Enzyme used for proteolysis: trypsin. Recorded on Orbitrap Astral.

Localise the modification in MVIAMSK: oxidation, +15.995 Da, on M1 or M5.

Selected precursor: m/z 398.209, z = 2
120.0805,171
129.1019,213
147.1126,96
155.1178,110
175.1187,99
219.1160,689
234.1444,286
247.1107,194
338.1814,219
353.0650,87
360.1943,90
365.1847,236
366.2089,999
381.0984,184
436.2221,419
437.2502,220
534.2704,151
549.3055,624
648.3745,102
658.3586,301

It is M1, and not M5, that fits y3 at 365.1847, y4 at 436.2221 and y5 at 549.3055. site: M1 | peptide: M[Oxidation]VIAMSK.

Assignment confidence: confident
Peak annotations: prec-CH4SO 2+ at 366.21, a2 at 219.12, y5 at 549.31, y4 at 436.22, y2 at 234.14, y3 at 365.18, y1-H2O at 129.10, b2 at 247.11, y6 at 648.37, y1 at 147.11, b3 at 360.19